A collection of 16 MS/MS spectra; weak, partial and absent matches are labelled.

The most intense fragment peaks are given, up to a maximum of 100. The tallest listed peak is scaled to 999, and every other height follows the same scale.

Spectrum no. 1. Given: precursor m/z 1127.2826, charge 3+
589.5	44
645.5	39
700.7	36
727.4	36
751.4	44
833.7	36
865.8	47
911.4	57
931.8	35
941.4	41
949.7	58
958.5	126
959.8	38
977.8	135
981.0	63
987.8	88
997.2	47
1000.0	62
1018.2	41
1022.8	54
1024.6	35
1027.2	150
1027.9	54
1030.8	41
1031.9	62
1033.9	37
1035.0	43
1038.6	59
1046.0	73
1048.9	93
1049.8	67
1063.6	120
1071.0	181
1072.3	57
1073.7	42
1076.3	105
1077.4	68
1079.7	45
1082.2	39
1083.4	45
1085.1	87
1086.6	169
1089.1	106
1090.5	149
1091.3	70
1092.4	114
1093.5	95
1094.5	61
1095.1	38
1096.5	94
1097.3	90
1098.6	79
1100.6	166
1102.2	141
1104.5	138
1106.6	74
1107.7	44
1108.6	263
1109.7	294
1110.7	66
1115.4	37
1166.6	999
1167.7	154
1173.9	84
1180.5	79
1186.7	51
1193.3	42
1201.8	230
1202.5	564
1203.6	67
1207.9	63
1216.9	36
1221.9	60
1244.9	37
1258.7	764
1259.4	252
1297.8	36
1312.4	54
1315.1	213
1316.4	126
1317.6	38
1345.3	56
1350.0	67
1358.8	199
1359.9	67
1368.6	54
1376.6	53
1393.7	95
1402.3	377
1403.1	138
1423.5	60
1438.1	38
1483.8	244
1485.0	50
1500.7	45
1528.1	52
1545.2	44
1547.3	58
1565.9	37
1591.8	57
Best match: no reliable match
Neutral mass: 3378.826 Da

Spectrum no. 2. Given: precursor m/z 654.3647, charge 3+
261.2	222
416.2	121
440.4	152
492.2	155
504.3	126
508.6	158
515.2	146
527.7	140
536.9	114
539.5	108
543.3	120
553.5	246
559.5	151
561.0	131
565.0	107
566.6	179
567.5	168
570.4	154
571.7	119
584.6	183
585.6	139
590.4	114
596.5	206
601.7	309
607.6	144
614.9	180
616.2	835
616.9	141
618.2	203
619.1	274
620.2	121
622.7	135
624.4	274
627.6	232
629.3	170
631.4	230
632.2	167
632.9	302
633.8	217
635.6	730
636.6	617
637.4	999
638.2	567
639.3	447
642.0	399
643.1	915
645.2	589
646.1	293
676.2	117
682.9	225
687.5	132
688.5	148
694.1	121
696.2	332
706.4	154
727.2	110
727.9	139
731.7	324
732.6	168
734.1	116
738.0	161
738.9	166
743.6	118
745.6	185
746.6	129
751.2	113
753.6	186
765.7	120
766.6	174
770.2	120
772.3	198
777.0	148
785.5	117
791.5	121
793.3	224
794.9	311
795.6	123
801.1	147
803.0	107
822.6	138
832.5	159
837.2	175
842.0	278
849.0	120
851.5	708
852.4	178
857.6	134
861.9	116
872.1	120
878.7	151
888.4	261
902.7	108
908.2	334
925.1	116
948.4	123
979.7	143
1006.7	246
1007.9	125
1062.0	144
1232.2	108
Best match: VSLATVEALAQM(ox)FPLINK [80%]
Neutral mass: 1960.072 Da
Interpreted peaks: {"261.2": "y2", "539.5": "y9 2+", "584.6": "y5", "616.2": "b12 2+", "631.4": "y11 2+", "696.2": "y12 2+", "731.7": "y6", "732.6": "y6 M+1", "738.0": "b14 2+", "745.6": "y13 2+", "794.9": "b15 2+", "851.5": "b16 2+", "908.2": "b17 2+", "1006.7": "y8", "1007.9": "y8 M+1"}

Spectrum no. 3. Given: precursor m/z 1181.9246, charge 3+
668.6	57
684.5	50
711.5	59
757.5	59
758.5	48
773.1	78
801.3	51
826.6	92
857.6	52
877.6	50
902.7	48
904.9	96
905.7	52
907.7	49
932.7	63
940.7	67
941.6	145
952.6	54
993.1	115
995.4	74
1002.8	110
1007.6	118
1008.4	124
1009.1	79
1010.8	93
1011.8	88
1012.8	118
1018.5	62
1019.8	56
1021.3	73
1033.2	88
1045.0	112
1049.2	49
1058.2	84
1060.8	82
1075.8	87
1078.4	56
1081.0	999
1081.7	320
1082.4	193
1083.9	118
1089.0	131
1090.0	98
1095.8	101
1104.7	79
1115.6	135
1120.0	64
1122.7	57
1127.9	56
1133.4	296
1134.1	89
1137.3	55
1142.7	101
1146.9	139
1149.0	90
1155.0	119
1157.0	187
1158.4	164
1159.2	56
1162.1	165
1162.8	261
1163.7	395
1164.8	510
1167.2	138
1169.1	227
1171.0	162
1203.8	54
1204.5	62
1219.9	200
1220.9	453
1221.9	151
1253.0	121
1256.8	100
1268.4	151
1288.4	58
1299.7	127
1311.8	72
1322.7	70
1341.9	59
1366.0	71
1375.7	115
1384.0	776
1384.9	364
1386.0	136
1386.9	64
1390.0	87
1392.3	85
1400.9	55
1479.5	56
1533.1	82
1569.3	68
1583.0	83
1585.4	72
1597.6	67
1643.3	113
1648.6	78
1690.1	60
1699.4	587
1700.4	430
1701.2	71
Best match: unidentified
Neutral mass: 3542.752 Da

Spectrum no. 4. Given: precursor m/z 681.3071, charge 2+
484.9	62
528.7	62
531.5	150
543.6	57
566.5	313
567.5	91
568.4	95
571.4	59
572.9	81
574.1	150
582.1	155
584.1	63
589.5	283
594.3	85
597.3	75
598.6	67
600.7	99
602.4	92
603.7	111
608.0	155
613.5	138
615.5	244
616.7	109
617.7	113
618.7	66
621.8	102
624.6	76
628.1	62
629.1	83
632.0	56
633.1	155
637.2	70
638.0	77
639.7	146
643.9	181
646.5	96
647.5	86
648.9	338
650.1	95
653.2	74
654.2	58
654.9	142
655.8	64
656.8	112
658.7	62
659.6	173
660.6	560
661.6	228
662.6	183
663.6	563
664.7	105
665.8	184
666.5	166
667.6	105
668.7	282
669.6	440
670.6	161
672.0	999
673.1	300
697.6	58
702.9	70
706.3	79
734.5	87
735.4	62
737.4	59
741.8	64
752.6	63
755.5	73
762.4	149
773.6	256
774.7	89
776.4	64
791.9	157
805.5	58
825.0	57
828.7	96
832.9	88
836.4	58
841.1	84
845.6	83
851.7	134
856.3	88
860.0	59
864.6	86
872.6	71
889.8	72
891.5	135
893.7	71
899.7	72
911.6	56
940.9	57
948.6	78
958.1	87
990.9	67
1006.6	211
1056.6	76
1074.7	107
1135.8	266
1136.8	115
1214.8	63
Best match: ILEDEDDEDIR [80%]
Neutral mass: 1360.600 Da
Interpreted peaks: {"568.4": "y9 2+", "672.0": "prec-H2O 2+", "762.4": "y6", "891.5": "y7"}

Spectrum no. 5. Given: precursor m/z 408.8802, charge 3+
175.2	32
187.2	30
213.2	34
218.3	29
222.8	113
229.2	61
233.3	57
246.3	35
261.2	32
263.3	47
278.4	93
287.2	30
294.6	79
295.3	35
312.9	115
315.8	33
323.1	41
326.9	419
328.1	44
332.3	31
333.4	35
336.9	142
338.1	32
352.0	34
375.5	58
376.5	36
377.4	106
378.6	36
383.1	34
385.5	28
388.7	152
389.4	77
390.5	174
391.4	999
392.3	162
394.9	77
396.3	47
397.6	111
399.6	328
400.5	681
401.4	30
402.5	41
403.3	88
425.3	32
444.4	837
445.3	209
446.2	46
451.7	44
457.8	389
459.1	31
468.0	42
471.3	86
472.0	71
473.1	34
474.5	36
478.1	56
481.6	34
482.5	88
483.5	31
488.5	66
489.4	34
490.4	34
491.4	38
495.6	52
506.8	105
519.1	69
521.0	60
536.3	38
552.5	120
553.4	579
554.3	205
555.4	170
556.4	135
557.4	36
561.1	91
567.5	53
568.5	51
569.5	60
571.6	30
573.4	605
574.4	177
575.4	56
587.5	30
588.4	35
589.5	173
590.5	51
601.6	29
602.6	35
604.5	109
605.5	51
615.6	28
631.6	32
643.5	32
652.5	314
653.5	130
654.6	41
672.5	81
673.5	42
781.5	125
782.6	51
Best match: KGGFYVEPEAK [60%]
Neutral mass: 1223.619 Da
Interpreted peaks: {"218.3": "y2", "222.8": "y4 2+", "278.4": "y5-H2O 2+", "326.9": "b6 2+", "336.9": "y6 2+", "391.4": "b7 2+", "403.3": "prec-H2O 3+", "444.4": "y4", "445.3": "y4 M+1", "553.4": "b5", "554.3": "b5 M+1", "573.4": "y5", "574.4": "y5 M+1", "652.5": "b6", "653.5": "b6 M+1", "672.5": "y6", "673.5": "y6 M+1", "781.5": "b7", "782.6": "b7 M+1"}

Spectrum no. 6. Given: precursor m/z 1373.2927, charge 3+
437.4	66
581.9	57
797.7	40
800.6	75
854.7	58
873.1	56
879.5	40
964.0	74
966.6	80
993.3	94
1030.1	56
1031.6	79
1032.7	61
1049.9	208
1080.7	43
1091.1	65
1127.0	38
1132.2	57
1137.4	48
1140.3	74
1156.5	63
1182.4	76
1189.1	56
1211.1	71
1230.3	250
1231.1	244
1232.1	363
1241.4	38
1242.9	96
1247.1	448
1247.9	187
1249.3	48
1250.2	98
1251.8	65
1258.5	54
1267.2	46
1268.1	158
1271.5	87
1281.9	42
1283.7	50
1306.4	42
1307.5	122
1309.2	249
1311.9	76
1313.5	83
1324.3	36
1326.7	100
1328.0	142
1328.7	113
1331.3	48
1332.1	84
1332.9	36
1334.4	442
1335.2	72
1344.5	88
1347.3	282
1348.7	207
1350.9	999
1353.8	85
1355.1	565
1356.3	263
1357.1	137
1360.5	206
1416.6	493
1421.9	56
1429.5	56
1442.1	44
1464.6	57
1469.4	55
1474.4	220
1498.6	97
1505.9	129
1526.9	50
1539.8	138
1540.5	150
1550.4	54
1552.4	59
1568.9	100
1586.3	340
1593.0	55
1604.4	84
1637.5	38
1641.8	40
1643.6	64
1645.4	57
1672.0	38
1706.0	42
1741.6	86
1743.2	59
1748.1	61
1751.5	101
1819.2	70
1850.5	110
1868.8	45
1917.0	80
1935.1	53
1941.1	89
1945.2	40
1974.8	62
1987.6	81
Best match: unidentified
Neutral mass: 4116.856 Da

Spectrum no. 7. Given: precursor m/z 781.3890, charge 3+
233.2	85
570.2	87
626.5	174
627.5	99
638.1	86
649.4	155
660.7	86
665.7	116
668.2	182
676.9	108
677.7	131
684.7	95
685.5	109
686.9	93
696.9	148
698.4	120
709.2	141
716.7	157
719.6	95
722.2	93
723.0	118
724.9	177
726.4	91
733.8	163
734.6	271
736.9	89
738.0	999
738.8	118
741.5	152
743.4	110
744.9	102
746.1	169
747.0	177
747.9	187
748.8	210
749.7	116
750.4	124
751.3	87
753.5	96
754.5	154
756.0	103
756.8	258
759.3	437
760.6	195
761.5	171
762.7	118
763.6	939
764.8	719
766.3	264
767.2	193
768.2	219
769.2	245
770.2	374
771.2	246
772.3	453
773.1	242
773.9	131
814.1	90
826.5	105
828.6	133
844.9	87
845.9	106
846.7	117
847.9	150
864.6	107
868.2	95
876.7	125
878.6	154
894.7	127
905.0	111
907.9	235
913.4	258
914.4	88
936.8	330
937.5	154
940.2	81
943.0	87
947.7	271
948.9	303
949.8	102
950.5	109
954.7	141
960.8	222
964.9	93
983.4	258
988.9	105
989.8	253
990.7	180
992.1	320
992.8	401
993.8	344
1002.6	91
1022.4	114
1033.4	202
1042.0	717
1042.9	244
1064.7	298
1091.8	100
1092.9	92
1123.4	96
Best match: unidentified
Neutral mass: 2341.145 Da

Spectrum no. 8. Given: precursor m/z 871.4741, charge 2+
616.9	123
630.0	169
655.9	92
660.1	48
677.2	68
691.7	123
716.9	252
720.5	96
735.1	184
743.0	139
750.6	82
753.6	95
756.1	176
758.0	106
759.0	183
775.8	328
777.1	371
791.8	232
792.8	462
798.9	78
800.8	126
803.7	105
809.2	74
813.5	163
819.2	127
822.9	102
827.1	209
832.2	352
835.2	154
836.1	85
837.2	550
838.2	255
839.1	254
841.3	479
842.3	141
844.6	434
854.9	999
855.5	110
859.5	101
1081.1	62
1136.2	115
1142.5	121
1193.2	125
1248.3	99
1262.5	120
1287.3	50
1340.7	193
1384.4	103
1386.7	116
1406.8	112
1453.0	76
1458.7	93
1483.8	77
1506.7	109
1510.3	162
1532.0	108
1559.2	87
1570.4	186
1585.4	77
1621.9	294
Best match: unidentified
Neutral mass: 1740.934 Da

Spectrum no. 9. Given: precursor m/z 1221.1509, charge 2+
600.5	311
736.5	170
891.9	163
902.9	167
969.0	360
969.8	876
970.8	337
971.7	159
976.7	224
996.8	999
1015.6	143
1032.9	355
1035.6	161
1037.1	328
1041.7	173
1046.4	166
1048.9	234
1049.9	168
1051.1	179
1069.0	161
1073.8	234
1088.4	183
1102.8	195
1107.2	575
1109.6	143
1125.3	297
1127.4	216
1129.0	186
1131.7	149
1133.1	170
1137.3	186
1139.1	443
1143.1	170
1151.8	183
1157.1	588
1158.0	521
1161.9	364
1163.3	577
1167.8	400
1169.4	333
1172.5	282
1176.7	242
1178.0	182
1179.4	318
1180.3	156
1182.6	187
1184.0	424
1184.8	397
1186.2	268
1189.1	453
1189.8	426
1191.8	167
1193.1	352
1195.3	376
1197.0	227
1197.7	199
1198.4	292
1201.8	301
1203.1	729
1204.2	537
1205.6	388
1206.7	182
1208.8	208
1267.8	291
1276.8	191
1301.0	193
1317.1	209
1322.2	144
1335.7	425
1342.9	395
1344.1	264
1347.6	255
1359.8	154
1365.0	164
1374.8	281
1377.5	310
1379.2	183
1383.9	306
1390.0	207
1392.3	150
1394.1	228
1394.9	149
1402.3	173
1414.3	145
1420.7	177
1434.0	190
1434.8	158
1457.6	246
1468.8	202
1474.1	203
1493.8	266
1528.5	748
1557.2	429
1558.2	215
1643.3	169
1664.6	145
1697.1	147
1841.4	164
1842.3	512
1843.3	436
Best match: ASATASLGLITLWDVDGGLPQIDK [50%]
Neutral mass: 2440.287 Da
Interpreted peaks: {"600.5": "y5", "1041.7": "y10", "1157.1": "y11", "1158.0": "y11 M+1", "1342.9": "y12", "1344.1": "y12 M+1", "1557.2": "y14", "1558.2": "y14 M+1", "1842.3": "b19", "1843.3": "b19 M+1"}

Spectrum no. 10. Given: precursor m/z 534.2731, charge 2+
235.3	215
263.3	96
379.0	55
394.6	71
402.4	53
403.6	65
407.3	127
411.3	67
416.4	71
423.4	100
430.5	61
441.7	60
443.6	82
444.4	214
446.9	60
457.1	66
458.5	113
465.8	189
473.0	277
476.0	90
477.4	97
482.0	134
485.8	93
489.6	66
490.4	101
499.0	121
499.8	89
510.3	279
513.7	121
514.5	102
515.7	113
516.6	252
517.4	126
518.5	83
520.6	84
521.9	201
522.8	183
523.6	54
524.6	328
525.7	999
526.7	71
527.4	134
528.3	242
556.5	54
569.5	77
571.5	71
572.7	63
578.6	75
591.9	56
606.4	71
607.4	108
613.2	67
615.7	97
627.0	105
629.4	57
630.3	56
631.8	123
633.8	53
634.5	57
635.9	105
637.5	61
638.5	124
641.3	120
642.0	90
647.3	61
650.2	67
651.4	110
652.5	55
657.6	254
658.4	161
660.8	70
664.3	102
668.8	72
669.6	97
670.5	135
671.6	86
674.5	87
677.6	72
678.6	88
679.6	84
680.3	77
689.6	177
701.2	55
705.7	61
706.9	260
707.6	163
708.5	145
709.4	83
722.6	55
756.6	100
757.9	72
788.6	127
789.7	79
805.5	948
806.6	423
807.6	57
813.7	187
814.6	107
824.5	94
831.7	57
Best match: no confident match
Neutral mass: 1066.532 Da

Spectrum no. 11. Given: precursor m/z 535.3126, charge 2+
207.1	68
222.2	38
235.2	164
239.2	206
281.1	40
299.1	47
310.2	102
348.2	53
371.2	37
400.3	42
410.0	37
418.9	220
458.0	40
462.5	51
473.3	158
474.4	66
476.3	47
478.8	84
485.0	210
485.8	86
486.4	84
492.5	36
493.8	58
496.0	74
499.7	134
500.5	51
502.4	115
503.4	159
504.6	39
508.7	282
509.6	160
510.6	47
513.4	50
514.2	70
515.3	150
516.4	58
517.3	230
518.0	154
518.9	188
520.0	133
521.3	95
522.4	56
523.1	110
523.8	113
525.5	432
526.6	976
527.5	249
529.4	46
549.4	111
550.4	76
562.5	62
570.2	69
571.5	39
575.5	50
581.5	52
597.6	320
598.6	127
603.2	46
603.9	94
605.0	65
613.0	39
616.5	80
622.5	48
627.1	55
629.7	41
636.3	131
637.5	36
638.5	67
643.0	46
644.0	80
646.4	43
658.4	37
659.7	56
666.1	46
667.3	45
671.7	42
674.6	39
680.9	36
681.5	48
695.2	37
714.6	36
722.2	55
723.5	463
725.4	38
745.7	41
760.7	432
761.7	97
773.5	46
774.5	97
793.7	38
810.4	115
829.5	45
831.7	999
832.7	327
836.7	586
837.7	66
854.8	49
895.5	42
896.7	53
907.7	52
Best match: THAYPVILR [60%]
Neutral mass: 1068.611 Da
Interpreted peaks: {"239.2": "b2", "310.2": "b3", "473.3": "b4", "474.4": "b4 M+1", "485.0": "y8 2+", "526.6": "prec-H2O 2+", "597.6": "y5", "598.6": "y5 M+1", "760.7": "y6", "761.7": "y6 M+1", "831.7": "y7", "832.7": "y7 M+1"}

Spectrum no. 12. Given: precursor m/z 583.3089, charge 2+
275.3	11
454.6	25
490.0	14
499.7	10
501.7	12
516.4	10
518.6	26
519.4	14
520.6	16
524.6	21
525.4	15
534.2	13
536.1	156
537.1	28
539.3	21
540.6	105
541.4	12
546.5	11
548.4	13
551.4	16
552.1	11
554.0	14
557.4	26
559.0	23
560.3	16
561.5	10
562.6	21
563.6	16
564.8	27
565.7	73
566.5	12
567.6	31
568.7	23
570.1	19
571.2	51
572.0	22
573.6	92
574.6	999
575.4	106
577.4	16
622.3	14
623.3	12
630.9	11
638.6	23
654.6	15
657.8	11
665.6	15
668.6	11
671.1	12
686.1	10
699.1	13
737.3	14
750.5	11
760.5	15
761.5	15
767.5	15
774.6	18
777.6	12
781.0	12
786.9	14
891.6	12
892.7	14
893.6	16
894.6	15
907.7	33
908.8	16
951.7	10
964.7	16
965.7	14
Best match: no peptide assigned
Neutral mass: 1164.603 Da

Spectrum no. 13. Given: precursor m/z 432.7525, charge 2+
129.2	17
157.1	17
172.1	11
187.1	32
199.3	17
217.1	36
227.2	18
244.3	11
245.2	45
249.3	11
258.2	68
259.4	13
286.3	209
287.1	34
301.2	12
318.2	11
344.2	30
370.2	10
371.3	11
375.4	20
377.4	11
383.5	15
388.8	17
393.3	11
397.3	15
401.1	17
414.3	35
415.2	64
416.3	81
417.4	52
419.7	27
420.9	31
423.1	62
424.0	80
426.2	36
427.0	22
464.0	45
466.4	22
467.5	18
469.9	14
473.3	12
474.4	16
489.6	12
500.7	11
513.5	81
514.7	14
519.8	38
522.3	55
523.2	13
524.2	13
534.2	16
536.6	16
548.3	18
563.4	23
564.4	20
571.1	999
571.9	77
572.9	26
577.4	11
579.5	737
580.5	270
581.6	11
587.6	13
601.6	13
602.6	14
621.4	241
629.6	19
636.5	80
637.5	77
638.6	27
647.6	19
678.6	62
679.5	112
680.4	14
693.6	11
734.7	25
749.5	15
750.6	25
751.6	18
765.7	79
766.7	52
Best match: VWYVVAK [25%]
Neutral mass: 863.490 Da
Interpreted peaks: {"258.2": "a2", "286.3": "b2", "416.3": "y4", "579.5": "y5", "580.5": "y5 M+1", "765.7": "y6"}

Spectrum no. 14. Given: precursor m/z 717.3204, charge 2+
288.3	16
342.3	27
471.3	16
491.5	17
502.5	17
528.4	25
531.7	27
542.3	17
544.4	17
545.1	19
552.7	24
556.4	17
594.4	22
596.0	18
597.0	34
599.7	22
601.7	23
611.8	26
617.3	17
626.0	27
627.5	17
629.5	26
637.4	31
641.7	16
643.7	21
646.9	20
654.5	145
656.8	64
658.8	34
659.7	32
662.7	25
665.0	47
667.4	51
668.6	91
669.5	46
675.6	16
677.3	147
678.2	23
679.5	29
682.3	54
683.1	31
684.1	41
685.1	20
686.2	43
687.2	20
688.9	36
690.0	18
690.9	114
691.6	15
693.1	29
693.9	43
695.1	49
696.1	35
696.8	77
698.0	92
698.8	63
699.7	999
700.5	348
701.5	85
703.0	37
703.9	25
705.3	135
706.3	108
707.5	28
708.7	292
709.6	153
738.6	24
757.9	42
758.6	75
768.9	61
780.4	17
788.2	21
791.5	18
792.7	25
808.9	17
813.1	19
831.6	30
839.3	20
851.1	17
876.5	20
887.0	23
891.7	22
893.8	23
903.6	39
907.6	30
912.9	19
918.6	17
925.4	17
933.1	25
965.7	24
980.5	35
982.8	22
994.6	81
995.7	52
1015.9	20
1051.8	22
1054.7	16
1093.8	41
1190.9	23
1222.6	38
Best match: no confident match
Neutral mass: 1432.626 Da

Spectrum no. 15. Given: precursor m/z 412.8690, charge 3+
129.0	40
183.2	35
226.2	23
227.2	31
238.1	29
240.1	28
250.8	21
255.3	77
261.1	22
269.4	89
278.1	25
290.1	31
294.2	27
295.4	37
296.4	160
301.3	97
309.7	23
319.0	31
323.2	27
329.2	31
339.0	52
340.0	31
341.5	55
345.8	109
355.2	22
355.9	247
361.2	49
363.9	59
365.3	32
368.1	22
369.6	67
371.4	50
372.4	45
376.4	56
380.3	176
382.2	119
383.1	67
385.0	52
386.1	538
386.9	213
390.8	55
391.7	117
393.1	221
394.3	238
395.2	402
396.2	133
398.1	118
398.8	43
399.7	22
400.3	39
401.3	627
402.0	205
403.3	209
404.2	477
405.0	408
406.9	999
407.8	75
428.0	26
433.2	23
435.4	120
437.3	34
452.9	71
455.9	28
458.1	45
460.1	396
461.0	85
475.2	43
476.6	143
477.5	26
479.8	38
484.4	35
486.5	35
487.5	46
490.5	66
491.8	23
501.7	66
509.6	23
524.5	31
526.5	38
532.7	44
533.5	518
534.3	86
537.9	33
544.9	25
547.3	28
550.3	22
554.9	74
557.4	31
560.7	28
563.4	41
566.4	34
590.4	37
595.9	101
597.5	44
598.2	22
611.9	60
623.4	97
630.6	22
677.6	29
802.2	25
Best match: none found
Neutral mass: 1235.585 Da

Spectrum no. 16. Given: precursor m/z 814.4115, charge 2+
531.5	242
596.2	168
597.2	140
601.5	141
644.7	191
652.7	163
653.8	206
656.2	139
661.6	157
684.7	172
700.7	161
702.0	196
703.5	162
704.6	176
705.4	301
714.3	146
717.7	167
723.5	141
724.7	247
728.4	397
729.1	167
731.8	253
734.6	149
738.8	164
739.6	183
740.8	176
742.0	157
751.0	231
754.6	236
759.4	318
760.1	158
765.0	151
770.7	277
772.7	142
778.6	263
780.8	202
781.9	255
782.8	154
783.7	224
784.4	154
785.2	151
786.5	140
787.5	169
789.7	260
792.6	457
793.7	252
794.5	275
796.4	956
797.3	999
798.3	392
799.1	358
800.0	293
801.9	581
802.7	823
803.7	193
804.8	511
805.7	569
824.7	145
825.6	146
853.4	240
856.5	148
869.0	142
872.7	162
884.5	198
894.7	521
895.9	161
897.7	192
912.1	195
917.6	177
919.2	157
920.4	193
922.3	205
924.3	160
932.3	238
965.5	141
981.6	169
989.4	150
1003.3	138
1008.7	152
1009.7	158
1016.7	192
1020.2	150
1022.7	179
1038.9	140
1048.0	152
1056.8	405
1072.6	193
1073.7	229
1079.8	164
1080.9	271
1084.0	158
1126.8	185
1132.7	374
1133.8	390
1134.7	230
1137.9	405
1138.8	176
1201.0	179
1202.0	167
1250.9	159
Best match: YDVLGWYSIGADIR [35%]
Neutral mass: 1626.808 Da
Interpreted peaks: {"531.5": "y5", "644.7": "y6", "731.8": "y7", "734.6": "b6", "805.7": "prec-H2O 2+", "894.7": "y8", "895.9": "y8 M+1", "897.7": "b7", "1079.8": "b9-H2O", "1080.9": "y9", "1137.9": "y10", "1138.8": "y10 M+1", "1250.9": "y11"}

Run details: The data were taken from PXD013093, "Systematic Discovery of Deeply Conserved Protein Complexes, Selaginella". The specimen is from Selaginella moellendorffii. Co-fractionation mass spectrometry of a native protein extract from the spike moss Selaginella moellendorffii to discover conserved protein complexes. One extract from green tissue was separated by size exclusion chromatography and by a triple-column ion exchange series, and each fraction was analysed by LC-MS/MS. Enzymatic digestion was performed using trypsin. Spectra were acquired on Orbitrap Fusion Lumos. Fragment masses are of low resolution, good to about 0.5 m/z.